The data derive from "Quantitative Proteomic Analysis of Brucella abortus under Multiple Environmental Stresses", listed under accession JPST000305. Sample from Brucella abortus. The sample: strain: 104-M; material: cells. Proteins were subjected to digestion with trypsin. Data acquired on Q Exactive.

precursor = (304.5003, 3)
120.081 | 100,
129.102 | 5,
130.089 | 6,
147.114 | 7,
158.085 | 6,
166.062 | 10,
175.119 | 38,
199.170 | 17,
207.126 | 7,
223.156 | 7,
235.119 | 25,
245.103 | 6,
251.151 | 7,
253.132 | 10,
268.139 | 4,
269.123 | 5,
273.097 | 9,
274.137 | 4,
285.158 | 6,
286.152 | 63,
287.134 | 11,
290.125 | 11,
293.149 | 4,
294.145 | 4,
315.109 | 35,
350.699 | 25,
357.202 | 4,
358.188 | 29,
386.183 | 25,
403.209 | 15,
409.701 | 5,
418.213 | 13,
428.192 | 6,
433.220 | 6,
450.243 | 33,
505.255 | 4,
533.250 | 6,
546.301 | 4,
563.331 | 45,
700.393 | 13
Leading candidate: NPHLFQR
ID confidence: high
Taxon: Brucella abortus
Residues the ladder does not order: N1-P2, F5-Q6
What each peak is:
ion	m/z
y1	175.12
y3	450.24
y4	563.33
y5	700.39
y5++	350.70
y2-NH3	286.15
y3-NH3	433.22
y4-NH3	546.30
internal PH-CO	207.13
internal HL-CO	223.16
internal PH	235.12
internal HL	251.15
imm F	120.08